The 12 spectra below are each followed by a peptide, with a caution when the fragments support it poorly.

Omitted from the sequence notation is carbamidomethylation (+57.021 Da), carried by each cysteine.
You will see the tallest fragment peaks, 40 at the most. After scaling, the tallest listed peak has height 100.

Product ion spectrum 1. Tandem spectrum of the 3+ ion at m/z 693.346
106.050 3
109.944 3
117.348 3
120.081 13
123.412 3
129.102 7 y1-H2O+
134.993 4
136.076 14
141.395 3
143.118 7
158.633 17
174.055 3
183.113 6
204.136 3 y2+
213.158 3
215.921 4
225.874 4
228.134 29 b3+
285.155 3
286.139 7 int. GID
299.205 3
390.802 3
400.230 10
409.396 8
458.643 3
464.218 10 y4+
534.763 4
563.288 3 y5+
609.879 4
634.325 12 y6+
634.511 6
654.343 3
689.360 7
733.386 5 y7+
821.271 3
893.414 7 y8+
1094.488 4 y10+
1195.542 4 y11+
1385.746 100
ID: GAVVGIDLGTTNSCVAVMEGK, probability 90%
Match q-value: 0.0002
Residues the ladder does not order: G1-V3, V4-T10, N12-S13, M18-E19, G20-K21

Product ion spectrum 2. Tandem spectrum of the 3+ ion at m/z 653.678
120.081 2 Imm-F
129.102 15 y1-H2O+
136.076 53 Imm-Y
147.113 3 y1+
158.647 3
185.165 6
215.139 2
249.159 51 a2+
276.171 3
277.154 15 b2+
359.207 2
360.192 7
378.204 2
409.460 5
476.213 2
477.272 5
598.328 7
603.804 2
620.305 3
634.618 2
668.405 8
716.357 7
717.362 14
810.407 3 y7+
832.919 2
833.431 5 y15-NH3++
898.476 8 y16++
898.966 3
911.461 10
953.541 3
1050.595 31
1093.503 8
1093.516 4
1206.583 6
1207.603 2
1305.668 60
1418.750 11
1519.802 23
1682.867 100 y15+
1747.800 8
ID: YLRASMTNLVKM(+15.99)GFPSK, probability 80% / YLRASM(+15.99)TNLVKMGFPSK, probability 5%

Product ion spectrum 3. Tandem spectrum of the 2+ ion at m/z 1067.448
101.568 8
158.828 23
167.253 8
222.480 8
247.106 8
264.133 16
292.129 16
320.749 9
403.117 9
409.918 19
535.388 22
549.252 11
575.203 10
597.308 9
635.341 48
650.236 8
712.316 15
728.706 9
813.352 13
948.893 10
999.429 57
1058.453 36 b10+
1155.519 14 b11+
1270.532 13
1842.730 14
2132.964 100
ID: AEDIENDALSPEEQEECR, probability 60%

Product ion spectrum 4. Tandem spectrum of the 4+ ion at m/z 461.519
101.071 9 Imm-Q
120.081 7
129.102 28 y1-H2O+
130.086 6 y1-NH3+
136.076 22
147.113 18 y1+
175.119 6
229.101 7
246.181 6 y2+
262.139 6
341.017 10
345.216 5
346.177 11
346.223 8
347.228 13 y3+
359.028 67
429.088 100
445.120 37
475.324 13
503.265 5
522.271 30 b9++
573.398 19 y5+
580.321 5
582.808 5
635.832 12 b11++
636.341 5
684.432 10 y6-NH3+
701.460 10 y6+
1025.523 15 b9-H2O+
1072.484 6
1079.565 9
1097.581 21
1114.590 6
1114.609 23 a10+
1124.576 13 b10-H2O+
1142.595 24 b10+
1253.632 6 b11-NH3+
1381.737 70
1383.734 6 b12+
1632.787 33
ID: KDKTEKPDTVQLLTVK, probability 90%
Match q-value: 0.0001
Residues the ladder does not order: K1-T9

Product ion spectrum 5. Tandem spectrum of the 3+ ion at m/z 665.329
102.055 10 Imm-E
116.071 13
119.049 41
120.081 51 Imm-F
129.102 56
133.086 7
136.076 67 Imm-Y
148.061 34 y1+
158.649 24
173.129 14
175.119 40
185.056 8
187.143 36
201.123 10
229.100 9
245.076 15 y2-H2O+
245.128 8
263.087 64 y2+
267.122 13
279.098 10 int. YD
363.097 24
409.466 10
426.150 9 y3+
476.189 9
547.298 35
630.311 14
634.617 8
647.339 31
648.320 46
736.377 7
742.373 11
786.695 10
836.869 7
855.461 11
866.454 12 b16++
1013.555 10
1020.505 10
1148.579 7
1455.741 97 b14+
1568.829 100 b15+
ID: KAASFLKDDGDPPLLYDE, probability 90%
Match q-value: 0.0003
Residues the ladder does not order: K1-L14

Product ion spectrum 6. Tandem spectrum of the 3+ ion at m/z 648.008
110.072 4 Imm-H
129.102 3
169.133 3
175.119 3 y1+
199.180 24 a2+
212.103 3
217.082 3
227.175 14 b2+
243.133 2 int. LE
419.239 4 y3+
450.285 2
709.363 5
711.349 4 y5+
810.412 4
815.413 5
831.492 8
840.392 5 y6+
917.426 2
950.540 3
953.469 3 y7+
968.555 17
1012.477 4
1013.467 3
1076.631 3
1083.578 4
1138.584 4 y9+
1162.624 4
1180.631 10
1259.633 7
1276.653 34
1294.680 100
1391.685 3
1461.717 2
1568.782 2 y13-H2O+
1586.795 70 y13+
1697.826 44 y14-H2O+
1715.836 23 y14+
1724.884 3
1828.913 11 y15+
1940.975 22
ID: LLEPVDHGKIEYEPFR, probability 99%
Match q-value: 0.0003
Residues the ladder does not order: P4-H7, G8-K9, Y12-E13, P14-F15

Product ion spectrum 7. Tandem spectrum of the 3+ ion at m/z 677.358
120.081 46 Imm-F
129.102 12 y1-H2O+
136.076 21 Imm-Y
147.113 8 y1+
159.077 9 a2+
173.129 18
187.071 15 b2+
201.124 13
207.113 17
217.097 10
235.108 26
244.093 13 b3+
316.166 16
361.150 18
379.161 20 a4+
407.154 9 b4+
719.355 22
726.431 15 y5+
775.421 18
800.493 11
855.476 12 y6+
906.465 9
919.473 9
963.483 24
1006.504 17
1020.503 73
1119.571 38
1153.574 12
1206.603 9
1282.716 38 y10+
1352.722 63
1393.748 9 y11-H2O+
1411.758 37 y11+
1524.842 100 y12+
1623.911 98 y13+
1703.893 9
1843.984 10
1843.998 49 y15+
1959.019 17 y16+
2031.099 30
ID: ADGYVLEGKELEFYLRK, probability 99%
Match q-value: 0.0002
Residues the ladder does not order: G8-L11, F13-R16

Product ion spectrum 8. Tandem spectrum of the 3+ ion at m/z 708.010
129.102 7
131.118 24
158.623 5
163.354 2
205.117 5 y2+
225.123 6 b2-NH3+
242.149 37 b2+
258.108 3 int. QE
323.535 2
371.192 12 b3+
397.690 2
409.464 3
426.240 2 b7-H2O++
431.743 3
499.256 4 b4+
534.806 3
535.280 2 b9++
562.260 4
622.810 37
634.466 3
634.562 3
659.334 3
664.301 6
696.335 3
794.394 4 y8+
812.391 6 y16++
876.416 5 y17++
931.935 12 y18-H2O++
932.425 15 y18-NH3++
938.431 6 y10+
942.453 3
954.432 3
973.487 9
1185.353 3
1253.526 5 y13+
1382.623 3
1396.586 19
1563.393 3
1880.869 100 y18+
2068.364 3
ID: LQEQLEKAEDGSSSKEGTSV, probability 90%
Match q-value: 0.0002
Residues the ladder does not order: L1-Q2, L5-K7, A8-E9, G11-S12, S13-T18, S19-V20

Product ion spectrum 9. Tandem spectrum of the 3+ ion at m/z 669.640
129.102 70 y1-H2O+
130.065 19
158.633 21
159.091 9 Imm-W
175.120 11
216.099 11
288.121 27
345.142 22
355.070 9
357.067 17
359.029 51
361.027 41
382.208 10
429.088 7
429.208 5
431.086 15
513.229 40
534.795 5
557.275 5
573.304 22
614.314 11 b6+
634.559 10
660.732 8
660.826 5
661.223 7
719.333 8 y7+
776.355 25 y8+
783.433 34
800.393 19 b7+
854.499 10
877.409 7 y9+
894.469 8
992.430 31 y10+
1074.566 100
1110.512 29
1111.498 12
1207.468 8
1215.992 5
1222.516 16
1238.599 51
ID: KTEPSAWSQDTGDANTNGK, probability 90%
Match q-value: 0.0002
Residues the ladder does not order: K1-A6, S8-Q9, D13-K19

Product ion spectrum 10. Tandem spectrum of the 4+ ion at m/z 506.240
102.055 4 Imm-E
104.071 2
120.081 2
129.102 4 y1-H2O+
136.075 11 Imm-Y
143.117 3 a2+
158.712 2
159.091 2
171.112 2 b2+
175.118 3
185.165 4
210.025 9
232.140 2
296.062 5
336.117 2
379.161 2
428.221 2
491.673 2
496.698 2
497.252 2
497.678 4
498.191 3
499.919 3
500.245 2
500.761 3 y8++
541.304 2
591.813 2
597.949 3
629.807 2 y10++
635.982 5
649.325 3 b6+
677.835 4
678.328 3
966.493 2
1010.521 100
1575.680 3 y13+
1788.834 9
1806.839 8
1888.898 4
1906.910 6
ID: GLLYDSDEEDEERPARK, probability 90%
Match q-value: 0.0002
Residues the ladder does not order: G1-L2, L3-Y4, D5-S6, D10-K17

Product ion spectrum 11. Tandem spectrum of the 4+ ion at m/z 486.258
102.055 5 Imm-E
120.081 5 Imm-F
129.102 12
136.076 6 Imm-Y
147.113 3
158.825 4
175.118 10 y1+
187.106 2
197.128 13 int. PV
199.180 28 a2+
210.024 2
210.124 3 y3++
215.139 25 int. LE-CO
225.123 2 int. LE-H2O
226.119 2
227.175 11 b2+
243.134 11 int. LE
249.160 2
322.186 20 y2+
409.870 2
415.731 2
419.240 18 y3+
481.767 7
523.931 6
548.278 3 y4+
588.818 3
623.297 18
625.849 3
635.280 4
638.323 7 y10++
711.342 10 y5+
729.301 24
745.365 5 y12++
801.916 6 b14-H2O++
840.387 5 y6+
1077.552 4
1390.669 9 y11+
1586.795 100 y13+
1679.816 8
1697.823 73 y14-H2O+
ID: LLEPVDHGKIEYEPFR, probability 99%
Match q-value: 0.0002
Residues the ladder does not order: H7-I10

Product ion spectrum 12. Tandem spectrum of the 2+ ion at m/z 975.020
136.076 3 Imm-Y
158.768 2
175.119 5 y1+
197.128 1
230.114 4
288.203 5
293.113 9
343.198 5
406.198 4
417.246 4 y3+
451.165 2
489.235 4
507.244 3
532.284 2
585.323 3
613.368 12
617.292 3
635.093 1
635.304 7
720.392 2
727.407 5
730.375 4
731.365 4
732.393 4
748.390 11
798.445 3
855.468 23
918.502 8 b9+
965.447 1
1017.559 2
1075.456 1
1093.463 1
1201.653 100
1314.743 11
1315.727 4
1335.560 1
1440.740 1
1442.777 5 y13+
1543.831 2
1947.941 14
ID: GYTGKNVVVTILDDGIER, probability 40%

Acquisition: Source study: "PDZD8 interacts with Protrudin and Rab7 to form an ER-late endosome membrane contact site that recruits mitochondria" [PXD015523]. organism=Homo sapiens. For digestion, trypsin was used. Instrument of acquisition: Q Exactive Plus. The software merged each recognised isotope cluster into one peak at charge 1.